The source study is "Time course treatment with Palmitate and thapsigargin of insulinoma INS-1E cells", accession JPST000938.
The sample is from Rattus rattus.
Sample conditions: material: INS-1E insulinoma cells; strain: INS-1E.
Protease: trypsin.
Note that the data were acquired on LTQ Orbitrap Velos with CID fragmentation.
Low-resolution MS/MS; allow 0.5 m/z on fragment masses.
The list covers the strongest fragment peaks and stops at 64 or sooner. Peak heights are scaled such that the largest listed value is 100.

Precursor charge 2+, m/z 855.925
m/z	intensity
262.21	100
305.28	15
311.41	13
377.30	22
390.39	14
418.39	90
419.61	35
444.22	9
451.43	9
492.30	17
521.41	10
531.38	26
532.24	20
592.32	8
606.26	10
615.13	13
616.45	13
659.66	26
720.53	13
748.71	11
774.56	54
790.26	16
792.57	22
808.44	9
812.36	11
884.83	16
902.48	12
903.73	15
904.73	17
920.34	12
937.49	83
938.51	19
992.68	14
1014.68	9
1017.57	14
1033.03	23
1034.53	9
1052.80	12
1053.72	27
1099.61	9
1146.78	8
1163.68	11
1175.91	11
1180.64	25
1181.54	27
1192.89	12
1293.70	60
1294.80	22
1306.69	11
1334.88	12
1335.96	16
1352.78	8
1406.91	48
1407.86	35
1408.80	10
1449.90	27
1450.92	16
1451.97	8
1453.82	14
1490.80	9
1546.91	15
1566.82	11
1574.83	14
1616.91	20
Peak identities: y2 +SR = 262.21 | y3 +D = 377.30 | y4 +D = 492.30 | y7 +QST = 808.44 | y8 +E = 937.49 | y10 +QD = 1180.64 | y11 +L = 1293.70 | b1 +(+304.21)-L = 418.39 | b2 +L = 531.38 | b3 +Q = 659.66 | b4 +D = 774.56 | b5 +E = 903.73 | b9 = 1334.88 | b10 +D = 1449.90 | y9-H2O = 1034.53 | b6-NH3 = 1014.68 | a1 = 390.39 | y8 isotope = 938.51 | y11 isotope = 1294.80 | b10 isotope = 1450.92
Top candidate: (+304.21)-LLQDEQSTDDSR
Match probability: 99%
Next best: none
Mods: an iTRAQ 8-plex tag on the N-terminus | Formula: C62[13C]7H115N20[15N]O29 | Matched intensity: 49% | Backbone bonds with an ion: 8 of 11 | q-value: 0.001 | Neutral mass: 1709.835 Da | Order taken from the database: Q6-T8, S11-R12